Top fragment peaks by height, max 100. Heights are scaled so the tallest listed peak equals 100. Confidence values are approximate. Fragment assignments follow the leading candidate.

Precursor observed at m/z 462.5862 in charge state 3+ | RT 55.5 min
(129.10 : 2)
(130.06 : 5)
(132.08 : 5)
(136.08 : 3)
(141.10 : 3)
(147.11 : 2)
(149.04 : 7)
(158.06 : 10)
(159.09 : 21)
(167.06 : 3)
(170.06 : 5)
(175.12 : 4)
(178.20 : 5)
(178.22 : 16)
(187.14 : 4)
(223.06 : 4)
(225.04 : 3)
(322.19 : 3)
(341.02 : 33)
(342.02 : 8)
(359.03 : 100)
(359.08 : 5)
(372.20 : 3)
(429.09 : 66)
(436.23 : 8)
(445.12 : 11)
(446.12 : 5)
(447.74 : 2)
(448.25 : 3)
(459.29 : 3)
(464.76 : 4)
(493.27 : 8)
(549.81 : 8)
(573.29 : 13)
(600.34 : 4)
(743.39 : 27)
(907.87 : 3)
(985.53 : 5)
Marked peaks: [(175.12, "y1"), (322.19, "y2"), (436.23, "y3"), (573.29, "y4"), (743.39, "y6"), (372.20, "y6^2+"), (985.53, "y7"), (493.27, "y7^2+"), (549.81, "y8^2+"), (600.34, "y9^2+"), (159.09, "imm(W)")]
First choice: WTLK[+114.0429]GIHNFR
Confidence: 0.99
Modified residues: a diglycine remnant of ubiquitin on K4; Elemental formula: C64H96N20O15; Theoretical neutral mass: 1384.7364 Da; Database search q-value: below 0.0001; Source protein: WD repeat-containing protein 48 (WDR48, Q8TAF3); Taxon: Homo sapiens

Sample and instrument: The sample material stems from Homo sapiens. Conditions of this sample: strain: HEK293T; material: cells; extract: K-ε-GG ubiquitin remnant peptide enrichment. Enzyme: trypsin. Tandem mass spectra were obtained on Orbitrap Fusion Lumos by means of HCD fragmentation.